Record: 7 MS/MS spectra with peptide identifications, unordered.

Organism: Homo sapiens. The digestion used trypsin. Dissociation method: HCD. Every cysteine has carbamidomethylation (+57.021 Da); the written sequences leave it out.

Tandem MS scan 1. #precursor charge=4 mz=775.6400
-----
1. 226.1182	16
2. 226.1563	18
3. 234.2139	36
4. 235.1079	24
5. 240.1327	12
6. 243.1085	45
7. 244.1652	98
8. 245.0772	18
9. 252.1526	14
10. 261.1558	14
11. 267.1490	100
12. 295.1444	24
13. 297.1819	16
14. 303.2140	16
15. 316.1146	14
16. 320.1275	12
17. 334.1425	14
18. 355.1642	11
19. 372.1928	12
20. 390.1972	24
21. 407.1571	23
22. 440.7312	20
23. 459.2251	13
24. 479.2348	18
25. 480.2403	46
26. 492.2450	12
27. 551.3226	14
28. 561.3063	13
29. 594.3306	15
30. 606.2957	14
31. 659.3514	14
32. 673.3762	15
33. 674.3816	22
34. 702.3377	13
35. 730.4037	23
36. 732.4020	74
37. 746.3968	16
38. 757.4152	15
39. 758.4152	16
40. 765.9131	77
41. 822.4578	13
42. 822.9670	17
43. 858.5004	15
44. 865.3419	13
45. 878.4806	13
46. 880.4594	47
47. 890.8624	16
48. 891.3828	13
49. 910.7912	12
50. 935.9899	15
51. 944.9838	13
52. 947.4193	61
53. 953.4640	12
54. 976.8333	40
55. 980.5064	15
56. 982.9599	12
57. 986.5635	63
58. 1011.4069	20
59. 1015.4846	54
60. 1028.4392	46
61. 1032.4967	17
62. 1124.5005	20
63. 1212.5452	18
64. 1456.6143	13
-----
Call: (carb)-QAQQERDELADEIANSSGKGALALEEKR - fairly high
Bonds covered: 13 of 27
Source protein: Myosin-9 (MYH9, P35579)
Species: Homo sapiens
Measured neutral mass: 3098.531 Da
Residues the ladder does not order: Q3-E8, L9-A10, D11-E12, S16-K19, G20-A21, L22-A23, K27-R28
What each peak is: 243.1085 -> b2 | 303.2140 -> y2 | 316.1146 -> internal-ADE | 561.3063 -> y4 | 673.3762 -> y13++ | 674.3816 -> y5 | 730.4037 -> y14++ | 757.4152 -> y15-NH3++ | 765.9131 -> y15++ | 822.4578 -> y16++ | 822.9670 -> y16++ isotope | 858.5004 -> y7 | 878.4806 -> y17-NH3++ | 935.9899 -> y18-NH3++ | 976.8333 -> y27+++ | 986.5635 -> y9 | 1011.4069 -> b8-NH3 | 1028.4392 -> b8 | 1124.5005 -> b9-NH3 | 1212.5452 -> b10 | 1456.6143 -> b12

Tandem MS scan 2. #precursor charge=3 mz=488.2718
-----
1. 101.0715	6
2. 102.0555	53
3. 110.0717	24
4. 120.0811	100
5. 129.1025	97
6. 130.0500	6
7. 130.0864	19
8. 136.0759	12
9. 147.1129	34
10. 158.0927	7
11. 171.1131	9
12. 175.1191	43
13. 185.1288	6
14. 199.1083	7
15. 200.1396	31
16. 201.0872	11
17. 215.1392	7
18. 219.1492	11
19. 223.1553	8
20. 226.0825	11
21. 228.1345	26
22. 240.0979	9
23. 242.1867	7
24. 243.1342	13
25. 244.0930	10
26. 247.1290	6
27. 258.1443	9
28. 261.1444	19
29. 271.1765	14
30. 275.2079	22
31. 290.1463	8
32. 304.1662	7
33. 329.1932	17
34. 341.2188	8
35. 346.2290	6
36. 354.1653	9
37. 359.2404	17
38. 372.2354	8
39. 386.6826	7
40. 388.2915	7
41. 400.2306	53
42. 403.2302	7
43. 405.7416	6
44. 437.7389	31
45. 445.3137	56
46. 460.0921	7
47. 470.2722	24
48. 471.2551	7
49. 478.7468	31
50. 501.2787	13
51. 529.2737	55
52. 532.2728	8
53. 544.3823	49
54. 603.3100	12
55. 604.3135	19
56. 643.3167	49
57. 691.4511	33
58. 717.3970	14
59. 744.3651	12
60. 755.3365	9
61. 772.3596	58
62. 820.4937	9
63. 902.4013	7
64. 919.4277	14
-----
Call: RTAAENEFVGLKK - high
Bonds covered: 10 of 12
Source protein: Keratin, type II cytoskeletal 2 oral (KRT76, Q01546)
Species: Homo sapiens
Measured neutral mass: 1461.794 Da
Residues the ladder does not order: R1-A3
What each peak is: 102.0555 -> imm. E | 120.0811 -> imm. F | 129.1025 -> y1-H2O | 130.0864 -> y1-NH3 | 147.1129 -> y1 | 171.1131 -> internal-GL | 201.0872 -> internal-AE | 226.0825 -> internal-EN-H2O | 242.1867 -> internal-LK | 244.0930 -> internal-EN | 275.2079 -> y2 | 304.1662 -> internal-FVG | 329.1932 -> b3 | 346.2290 -> y6++ | 372.2354 -> a4 | 386.6826 -> b7++ | 388.2915 -> y3 | 400.2306 -> b4 | 445.3137 -> y4 | 501.2787 -> a5 | 529.2737 -> b5 | 544.3823 -> y5 | 643.3167 -> b6 | 691.4511 -> y6 | 744.3651 -> a7 | 755.3365 -> b7-NH3 | 772.3596 -> b7 | 820.4937 -> y7 | 902.4013 -> b8-NH3 | 919.4277 -> b8

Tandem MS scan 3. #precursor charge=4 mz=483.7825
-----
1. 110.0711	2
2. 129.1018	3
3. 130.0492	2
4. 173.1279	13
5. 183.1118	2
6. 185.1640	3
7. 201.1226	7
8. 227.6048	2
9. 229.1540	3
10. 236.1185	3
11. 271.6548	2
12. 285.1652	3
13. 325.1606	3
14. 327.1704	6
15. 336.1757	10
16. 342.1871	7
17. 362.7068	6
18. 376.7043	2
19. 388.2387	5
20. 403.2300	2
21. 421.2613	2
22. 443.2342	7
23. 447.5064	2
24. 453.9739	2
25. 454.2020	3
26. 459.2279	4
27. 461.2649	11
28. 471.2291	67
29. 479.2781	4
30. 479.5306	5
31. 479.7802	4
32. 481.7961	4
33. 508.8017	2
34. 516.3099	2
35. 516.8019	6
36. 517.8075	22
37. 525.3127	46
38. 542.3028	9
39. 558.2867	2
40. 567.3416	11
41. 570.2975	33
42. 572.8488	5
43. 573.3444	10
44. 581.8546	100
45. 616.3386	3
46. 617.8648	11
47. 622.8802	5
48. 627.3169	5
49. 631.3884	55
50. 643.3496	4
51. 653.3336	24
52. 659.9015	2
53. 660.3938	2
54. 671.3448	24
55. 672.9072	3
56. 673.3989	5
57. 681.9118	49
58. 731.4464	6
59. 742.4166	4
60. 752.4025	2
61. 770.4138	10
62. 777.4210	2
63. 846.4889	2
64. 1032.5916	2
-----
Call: RQGEVTVLSVGRFRVTK - high
Bonds covered: 8 of 16
Source protein: RELT-like protein 1 (RELL1, Q8IUW5)
Species: Homo sapiens
Measured neutral mass: 1931.101 Da
Residues the ladder does not order: R1-Q2, V10-K17
What each peak is: 129.1018 -> y1-H2O | 173.1279 -> internal-VT-CO | 183.1118 -> internal-VT-H2O | 201.1226 -> internal-VT | 227.6048 -> b4-NH3++ | 236.1185 -> b4++ | 285.1652 -> b2 | 325.1606 -> b3-NH3 | 327.1704 -> b6-H2O++ | 336.1757 -> b6++ | 342.1871 -> b3 | 376.7043 -> b7-H2O++ | 388.2387 -> y10+++ | 421.2613 -> y11+++ | 443.2342 -> a4 | 454.2020 -> b4-NH3 | 471.2291 -> b4 | 479.2781 -> p-H2O++++ | 479.5306 -> p-NH3++++ | 479.7802 -> p-NH3++++ isotope | 481.7961 -> y8++ | 516.3099 -> y9-H2O++ | 516.8019 -> y9-NH3++ | 525.3127 -> y9++ | 542.3028 -> a5 | 570.2975 -> b5 | 572.8488 -> y10-H2O++ | 573.3444 -> y10-NH3++ | 581.8546 -> y10++ | 622.8802 -> y11-NH3++ | 631.3884 -> y11++ | 643.3496 -> a6 | 653.3336 -> b6-H2O | 671.3448 -> b6 | 672.9072 -> y12-H2O++ | 673.3989 -> y12-NH3++ | 681.9118 -> y12++ | 731.4464 -> y13++ | 742.4166 -> a7 | 752.4025 -> b7-H2O | 770.4138 -> b7 | 846.4889 -> y7-NH3 | 1032.5916 -> y9-NH3

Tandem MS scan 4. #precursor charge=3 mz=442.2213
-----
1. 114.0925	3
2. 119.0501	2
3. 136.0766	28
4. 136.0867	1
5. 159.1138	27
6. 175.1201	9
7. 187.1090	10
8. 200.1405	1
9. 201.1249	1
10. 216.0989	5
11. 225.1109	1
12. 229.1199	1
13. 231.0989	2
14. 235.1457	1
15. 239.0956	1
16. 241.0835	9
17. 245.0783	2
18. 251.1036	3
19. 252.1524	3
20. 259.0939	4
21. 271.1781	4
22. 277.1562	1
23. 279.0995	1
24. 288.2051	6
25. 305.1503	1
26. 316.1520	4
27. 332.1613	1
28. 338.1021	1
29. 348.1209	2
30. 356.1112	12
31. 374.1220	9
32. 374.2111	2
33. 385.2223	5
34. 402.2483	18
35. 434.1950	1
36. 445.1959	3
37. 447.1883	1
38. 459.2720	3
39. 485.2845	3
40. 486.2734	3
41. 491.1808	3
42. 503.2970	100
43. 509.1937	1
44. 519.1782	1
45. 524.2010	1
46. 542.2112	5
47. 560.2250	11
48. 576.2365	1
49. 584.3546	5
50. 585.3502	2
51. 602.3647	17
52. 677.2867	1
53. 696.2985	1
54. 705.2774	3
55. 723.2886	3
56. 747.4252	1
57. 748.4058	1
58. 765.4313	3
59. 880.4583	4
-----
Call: SVEEDYVTNIR - high
Bonds covered: 9 of 10
Source protein: DnaJ homolog subfamily B member 14 (DNAJB14, Q8TBM8)
Species: Homo sapiens
Measured neutral mass: 1323.642 Da
Residues the ladder does not order: S1-V2
What each peak is: 136.0766 -> imm. Y | 159.1138 -> a2 | 175.1201 -> y1 | 187.1090 -> b2 | 201.1249 -> internal-VT | 216.0989 -> internal-TN | 229.1199 -> internal-VE | 231.0989 -> internal-EE-CO | 241.0835 -> internal-EE-H2O | 245.0783 -> internal-ED | 251.1036 -> internal-DY-CO | 252.1524 -> y4++ | 259.0939 -> internal-EE | 271.1781 -> y2-NH3 | 279.0995 -> internal-DY | 288.2051 -> y2 | 316.1520 -> b3 | 356.1112 -> internal-EED-H2O | 374.1220 -> internal-EED | 374.2111 -> y6-H2O++ | 385.2223 -> y3-NH3 | 402.2483 -> y3 | 445.1959 -> b4 | 485.2845 -> y4-H2O | 486.2734 -> y4-NH3 | 503.2970 -> y4 | 542.2112 -> b5-H2O | 560.2250 -> b5 | 584.3546 -> y5-H2O | 602.3647 -> y5 | 705.2774 -> b6-H2O | 723.2886 -> b6 | 747.4252 -> y6-H2O | 748.4058 -> y6-NH3 | 765.4313 -> y6 | 880.4583 -> y7

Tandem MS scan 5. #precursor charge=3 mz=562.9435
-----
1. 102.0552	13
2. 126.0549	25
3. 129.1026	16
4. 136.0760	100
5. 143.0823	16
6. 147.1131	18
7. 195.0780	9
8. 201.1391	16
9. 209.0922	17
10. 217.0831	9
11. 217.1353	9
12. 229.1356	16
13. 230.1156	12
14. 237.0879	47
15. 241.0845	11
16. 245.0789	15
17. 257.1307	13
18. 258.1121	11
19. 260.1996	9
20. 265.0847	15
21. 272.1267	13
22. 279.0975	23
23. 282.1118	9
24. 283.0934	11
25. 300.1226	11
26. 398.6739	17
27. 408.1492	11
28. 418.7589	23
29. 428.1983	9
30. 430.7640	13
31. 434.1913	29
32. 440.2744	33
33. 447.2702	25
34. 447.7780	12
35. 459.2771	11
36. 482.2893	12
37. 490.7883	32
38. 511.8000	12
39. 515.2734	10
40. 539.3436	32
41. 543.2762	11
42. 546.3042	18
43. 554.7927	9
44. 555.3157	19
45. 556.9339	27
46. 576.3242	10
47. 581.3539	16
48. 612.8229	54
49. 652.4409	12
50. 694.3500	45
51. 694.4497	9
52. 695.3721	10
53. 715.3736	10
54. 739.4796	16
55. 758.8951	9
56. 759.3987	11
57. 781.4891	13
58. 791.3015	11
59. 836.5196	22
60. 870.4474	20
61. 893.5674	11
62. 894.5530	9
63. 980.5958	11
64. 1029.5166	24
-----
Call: (ac)-QEYDESGPSIVHRK - high
Bonds covered: 9 of 13
Measured neutral mass: 1685.809 Da
Residues the ladder does not order: Q1-E2, P8-I10, H12-R13
What each peak is: 102.0552 -> imm. E | 129.1026 -> y1-H2O | 136.0760 -> imm. Y | 143.0823 -> a1 | 147.1131 -> y1 | 217.0831 -> internal-ES | 245.0789 -> internal-DE | 272.1267 -> a2 | 279.0975 -> internal-YD | 282.1118 -> b2-H2O | 283.0934 -> b2-NH3 | 300.1226 -> b2 | 418.7589 -> y7++ | 440.2744 -> y3 | 447.2702 -> y8++ | 490.7883 -> y9++ | 539.3436 -> y4 | 546.3042 -> y10-H2O++ | 555.3157 -> y10++ | 556.9339 -> p-H2O+++ | 612.8229 -> y11++ | 694.3500 -> y12++ | 836.5196 -> y7

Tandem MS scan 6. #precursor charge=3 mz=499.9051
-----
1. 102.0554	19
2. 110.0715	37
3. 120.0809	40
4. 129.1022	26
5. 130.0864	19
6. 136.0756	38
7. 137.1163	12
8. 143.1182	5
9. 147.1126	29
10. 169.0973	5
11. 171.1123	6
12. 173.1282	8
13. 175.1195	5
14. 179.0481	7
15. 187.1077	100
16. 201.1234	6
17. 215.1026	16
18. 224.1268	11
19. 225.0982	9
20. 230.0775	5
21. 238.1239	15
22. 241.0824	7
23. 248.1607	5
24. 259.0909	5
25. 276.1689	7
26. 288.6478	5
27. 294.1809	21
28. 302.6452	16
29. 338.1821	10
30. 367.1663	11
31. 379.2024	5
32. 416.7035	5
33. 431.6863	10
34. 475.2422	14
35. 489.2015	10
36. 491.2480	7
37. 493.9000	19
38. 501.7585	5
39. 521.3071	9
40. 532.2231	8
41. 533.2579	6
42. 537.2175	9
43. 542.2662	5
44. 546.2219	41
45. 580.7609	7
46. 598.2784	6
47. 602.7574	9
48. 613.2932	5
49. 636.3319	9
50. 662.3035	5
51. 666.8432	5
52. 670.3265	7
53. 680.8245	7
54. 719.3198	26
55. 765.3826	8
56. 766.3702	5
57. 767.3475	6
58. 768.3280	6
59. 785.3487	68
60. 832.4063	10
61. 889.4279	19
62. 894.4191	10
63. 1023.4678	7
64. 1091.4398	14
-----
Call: HSLHEEEN(deam)NIFK - fairly high
Bonds covered: 11 of 11
Source protein: 5-cytosine rRNA methyltransferase NSUN4 (NSUN4, Q96CB9)
Species: Homo sapiens
Measured neutral mass: 1496.693 Da
Residues the ladder does not order: none
What each peak is: 102.0554 -> imm. E | 110.0715 -> imm. H | 120.0809 -> imm. F | 129.1022 -> y1-H2O | 130.0864 -> y1-NH3 | 147.1126 -> y1 | 173.1282 -> internal-SL-CO | 201.1234 -> internal-SL | 225.0982 -> b2 | 230.0775 -> internal-N(deam)N | 238.1239 -> b4++ | 241.0824 -> internal-EE-H2O | 259.0909 -> internal-EE | 276.1689 -> y2-H2O | 294.1809 -> y2 | 302.6452 -> b5++ | 338.1821 -> b3 | 367.1663 -> b6++ | 431.6863 -> b7++ | 475.2422 -> b4 | 489.2015 -> b8++ | 493.9000 -> p-H2O+++ | 521.3071 -> y4 | 537.2175 -> b9-H2O++ | 546.2219 -> b9++ | 580.7609 -> y9++ | 636.3319 -> y5 | 680.8245 -> y11++ | 765.3826 -> y6 | 894.4191 -> y7 | 1023.4678 -> y8 | 1091.4398 -> b9

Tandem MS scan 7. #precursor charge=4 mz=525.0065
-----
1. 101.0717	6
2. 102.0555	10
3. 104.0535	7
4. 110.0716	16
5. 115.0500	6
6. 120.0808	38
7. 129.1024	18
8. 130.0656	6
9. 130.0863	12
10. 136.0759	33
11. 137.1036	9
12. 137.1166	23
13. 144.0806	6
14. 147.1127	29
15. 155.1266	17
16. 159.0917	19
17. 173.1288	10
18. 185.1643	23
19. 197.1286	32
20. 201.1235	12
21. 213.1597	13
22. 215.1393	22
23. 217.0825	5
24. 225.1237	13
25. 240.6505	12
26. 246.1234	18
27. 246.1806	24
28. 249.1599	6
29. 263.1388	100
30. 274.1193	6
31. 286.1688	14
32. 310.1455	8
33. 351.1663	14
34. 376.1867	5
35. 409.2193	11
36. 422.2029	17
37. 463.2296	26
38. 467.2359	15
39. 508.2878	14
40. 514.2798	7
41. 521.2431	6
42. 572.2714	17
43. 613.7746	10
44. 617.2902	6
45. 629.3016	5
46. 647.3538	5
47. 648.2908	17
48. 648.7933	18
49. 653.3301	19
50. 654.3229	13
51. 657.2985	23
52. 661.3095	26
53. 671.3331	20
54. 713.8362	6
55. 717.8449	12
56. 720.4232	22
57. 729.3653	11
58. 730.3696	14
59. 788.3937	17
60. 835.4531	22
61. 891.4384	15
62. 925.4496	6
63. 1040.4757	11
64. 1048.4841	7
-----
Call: ELGSANVISWN(deam)HHEFEVK - high
Bonds covered: 9 of 17
Source protein: DnaJ homolog subfamily C member 13 (DNAJC13, O75165)
Species: Homo sapiens
Measured neutral mass: 2095.997 Da
Residues the ladder does not order: E1-N6, H13-E16
What each peak is: 102.0555 -> a1 | 110.0716 -> imm. H | 120.0808 -> imm. F | 129.1024 -> y1-H2O | 130.0863 -> y1-NH3 | 147.1127 -> y1 | 159.0917 -> imm. W | 215.1393 -> a2 | 225.1237 -> b2-H2O | 246.1806 -> y2 | 376.1867 -> internal-FEV | 463.2296 -> y7++ | 572.2714 -> b6 | 613.7746 -> y9++ | 648.2908 -> y10-H2O++ | 648.7933 -> y10-H2O++ isotope | 653.3301 -> b7-H2O | 657.2985 -> y10++ | 671.3331 -> b7 | 713.8362 -> y11++ | 788.3937 -> y6 | 925.4496 -> y7 | 1040.4757 -> y8